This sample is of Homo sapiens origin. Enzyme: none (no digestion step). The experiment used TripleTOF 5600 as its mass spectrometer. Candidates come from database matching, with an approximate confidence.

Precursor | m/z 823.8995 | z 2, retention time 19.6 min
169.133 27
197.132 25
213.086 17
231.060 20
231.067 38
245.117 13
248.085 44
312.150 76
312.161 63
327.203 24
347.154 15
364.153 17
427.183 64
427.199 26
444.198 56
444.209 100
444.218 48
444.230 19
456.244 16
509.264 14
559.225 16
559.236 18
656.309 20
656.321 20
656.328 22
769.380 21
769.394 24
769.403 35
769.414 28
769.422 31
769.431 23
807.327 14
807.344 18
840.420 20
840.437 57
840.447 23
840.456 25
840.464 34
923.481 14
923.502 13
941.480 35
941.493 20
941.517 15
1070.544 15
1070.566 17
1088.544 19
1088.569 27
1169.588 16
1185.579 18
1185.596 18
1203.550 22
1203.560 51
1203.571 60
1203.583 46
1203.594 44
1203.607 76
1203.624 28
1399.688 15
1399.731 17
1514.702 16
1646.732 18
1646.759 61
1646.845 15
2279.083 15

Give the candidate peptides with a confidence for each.
APTKEELATFDPVDN 99%

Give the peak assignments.
y2-17	231.060
y2	248.085
internal PTK	327.203
y3	347.154
internal TFD	364.153
y4-17	427.183
y4	444.209
internal PTKE	456.244
b5-18	509.264
y5	559.236
b6	656.328
b7	769.414
y7	807.344
b8	840.447
b9-18	923.481
b9	941.493
b10-18	1070.544
b10	1088.569
b11-18	1185.579
b11	1203.594
b13	1399.731

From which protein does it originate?
Apolipoprotein M (APOM, O95445), residues 54 to 68.

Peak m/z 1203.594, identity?
The peak at m/z 1203.594 is b11: the first 11 residues (APTKEELATFD), charge 1+.

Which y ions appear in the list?
y2, y3, y4, y5 and y7.

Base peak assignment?
Peak m/z 444.209 -> y4: the last 4 residues (PVDN), charge 1+.